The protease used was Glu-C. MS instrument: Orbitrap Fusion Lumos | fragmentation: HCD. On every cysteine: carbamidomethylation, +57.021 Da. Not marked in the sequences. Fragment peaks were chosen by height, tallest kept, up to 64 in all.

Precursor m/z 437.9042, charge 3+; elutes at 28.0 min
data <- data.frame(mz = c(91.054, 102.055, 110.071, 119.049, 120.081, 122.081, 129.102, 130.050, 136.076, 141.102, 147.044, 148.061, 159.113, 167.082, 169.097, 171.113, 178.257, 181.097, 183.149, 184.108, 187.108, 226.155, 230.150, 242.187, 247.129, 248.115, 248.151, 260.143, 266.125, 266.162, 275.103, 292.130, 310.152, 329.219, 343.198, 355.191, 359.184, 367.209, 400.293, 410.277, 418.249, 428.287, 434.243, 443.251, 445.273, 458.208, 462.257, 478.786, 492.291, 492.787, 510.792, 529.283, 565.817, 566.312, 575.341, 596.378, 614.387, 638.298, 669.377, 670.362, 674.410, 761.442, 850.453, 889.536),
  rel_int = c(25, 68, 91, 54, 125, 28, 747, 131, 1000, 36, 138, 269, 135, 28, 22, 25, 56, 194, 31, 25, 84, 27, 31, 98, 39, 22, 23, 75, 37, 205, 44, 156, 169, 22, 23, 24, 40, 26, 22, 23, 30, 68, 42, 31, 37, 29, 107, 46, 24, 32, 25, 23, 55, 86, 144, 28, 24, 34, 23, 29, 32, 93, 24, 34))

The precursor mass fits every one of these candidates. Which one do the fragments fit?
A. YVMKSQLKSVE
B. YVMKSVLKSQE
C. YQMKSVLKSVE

Selected: C, YQMKSVLKSVE. Ion matches (b and y): 5 for A, 1 for B and 12 for C.

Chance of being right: 0.99
Peak annotations: 102.055: imm(E), 130.050: y(1)-H2O, 136.076: imm(Y), 148.061: y(1), 159.113: int SV-CO, 169.097: int SV-H2O, 187.108: int SV, 242.187: int LK, 247.129: y(2), 260.143: int MK, 275.103: b(2)-NH3, 292.130: b(2), 329.219: int LKS, 428.287: int KSVL, 445.273: y(8) 2+, 462.257: y(4), 510.792: y(9) 2+, 565.817: y(10)-H2O 2+, 566.312: y(10)-NH3 2+, 575.341: y(5), 638.298: b(5), 674.410: y(6), 761.442: y(7), 850.453: b(7), 889.536: y(8)